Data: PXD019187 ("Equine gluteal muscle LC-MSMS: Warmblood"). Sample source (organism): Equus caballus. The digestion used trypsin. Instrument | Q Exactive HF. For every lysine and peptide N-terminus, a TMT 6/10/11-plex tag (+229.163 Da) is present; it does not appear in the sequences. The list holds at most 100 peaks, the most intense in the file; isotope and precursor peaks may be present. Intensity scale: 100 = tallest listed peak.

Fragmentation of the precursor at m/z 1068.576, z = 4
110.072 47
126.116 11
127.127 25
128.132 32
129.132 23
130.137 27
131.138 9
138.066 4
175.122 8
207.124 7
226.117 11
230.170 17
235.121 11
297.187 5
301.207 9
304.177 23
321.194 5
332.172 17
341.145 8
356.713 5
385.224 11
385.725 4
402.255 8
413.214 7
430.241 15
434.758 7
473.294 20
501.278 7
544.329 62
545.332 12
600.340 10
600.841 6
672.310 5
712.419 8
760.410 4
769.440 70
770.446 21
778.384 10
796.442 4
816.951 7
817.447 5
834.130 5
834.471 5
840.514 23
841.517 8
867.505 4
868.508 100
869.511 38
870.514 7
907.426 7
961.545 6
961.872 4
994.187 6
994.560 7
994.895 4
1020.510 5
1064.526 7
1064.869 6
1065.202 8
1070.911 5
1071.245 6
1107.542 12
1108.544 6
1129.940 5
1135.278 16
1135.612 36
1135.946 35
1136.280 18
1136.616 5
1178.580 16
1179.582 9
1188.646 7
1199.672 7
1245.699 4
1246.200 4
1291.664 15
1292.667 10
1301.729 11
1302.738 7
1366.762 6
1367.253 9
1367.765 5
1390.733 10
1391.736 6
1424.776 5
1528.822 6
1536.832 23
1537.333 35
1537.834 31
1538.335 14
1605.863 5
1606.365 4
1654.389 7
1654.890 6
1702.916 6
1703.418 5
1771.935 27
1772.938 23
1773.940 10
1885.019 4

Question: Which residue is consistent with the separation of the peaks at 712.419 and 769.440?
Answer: Subtraction gives 57.021, which matches the residue mass of glycine (G) (57.021).

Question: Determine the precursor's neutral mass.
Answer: Take the m/z, subtract 1.00728, multiply what remains by 4, and you get 4270.275 Da.

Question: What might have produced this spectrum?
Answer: ATAAPAGVPPHPQDLEFTKLPNGLVIASLENYAPASR
Match confidence: almost certain

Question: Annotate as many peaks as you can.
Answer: 110.072 (imm H); 126.116 (tag reporter); 127.127 (tag reporter); 128.132 (tag reporter); 129.132 (tag reporter); 130.137 (tag reporter); 131.138 (tag reporter); 226.117 (PQ internal); 230.170 (cleaved tag); 301.207 (b1); 332.172 (PPH internal); 341.145 (PQD internal); 402.255 (b2); 413.214 (y4-NH3); 430.241 (y4); 473.294 (b3); 501.278 (y5); 544.329 (b4); 545.332 (b4 iso1); 600.340 (b11++); 600.841 (b11++ iso1); 672.310 (PPHPQD internal); 712.419 (b6); 769.440 (b7); 770.446 (b7 iso1); 778.384 (y7); 796.442 (b19+++); 834.130 (b20+++); 834.471 (b20+++ iso1); 840.514 (a8); 841.517 (a8 iso1); 868.508 (b8); 869.511 (b8 iso1); 870.514 (b8 iso2); 907.426 (y8); 1020.510 (y9); 1107.542 (y10); 1108.544 (y10 iso1); 1135.278 (y29+++); 1135.612 (y29+++ iso1); 1135.946 (y29+++ iso2); 1136.280 (y29+++ iso3); 1178.580 (y11); 1179.582 (y11 iso1); 1199.672 (b11); 1245.699 (y21++); 1246.200 (y21++ iso1); 1291.664 (y12); 1292.667 (y12 iso1); 1366.762 (y23++); 1367.253 (y23++ iso1); 1367.765 (y23++ iso2); 1390.733 (y13); 1391.736 (y13 iso1); 1536.832 (y26++); 1537.333 (y26++ iso1); 1537.834 (y26++ iso2); 1538.335 (y26++ iso3); 1771.935 (y17); 1772.938 (y17 iso1); 1773.940 (y17 iso2); 1885.019 (y18)

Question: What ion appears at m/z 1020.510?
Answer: The peak at m/z 1020.510 is assigned to y9, which represents the last 9 residues (LENYAPASR), charge 1+.

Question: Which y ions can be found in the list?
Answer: y4, y5, y7, y8, y9, y10, y11, y12, y13, y17, y18, y21, y23, y26 and y29.